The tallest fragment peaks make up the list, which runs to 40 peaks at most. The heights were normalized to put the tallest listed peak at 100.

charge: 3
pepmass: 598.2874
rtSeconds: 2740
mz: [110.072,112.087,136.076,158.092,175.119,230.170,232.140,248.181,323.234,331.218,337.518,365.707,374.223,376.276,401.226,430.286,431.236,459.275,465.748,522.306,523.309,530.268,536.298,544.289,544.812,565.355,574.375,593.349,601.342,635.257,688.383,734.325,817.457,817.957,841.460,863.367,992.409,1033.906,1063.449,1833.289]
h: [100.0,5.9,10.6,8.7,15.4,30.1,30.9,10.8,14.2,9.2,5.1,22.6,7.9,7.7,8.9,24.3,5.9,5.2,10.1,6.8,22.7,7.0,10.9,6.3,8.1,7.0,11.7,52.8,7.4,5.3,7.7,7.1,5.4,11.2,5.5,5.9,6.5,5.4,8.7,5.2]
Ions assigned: 110.072 imm(H), 112.087 imm(R-NH3), 136.076 imm(Y), 158.092 y1-NH3, 175.119 y1, 230.170 whole tag, 232.140 y2, 331.218 b1, 365.707 b4^2, 401.226 b5^2, 430.286 b2, 465.748 b6^2, 530.268 b7^2, 565.355 a3, 593.349 b3, 635.257 y5, 734.325 y6, 863.367 y7, 992.409 y8, 1063.449 y9
Putative peptide: (tmt)-TVYHAEEVQC(cam)DGR 99%
Molecular formula: C72[13C]4H118N21[15N]O26S | Theoretical neutral mass: 1791.8413 Da | Share of listed intensity explained: 69% | Bond coverage: 10 of 12 | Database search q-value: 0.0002 | From protein: Cysteine and glycine-rich protein 2 (Csrp2, P97314) | Location: 16-28 | Residues whose order the peaks leave open: Q9-D11

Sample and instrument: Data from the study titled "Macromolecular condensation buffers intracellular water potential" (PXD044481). Taxon: Mus musculus. Enzymatic digestion was performed using trypsin. Setup: Q Exactive, HCD.